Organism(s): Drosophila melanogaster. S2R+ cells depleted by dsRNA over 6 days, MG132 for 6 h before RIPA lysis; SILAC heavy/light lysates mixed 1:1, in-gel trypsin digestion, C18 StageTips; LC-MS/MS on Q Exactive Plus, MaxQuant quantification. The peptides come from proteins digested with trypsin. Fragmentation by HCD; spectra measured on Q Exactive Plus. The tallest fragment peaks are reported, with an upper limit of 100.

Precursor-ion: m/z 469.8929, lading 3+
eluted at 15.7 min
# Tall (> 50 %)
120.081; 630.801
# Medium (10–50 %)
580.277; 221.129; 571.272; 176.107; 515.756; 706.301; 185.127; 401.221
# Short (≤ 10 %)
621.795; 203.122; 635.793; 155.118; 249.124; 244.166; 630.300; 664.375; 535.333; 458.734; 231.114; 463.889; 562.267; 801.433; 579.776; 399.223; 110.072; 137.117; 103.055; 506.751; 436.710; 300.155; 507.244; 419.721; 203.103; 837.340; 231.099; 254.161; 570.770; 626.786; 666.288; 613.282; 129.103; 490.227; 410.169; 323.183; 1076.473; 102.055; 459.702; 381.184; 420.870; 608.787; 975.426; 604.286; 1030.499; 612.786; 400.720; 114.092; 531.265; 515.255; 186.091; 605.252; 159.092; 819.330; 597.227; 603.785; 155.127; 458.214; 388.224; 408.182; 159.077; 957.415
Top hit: FTENDHEK[+8.0142]VDR[+10.0083] [confident, 99%]
Elemental formula: C46[13C]12H88N12[15N]6O22
Calculated mass: 1406.6545 Da
Mass error: +1.7 ppm
Matched intensity: 70%
Backbone bonds with an ion: 10 of 10
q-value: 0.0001
Protein: LD41978p (Dmel\CG11964, Q9VHJ7)
Residues the ladder does not order: none
Fragment assignments:
120.081  imm. F
630.801  y10++
580.277  y9++
221.129  a2
571.272  y9-H2O++
515.756  y8++
185.127  y1
401.221  y6++
621.795  y10-H2O++
249.124  b2
664.375  y5
535.333  y4
458.734  y7++
231.114  b2-H2O
463.889  parent-H2O+++
801.433  y6
399.223  y3
110.072  imm. H
506.751  y8-H2O++
300.155  y2
507.244  y8-NH3++
203.103  TE-CO internal
231.099  TE internal
102.055  imm. E
420.870  y10+++
1030.499  y8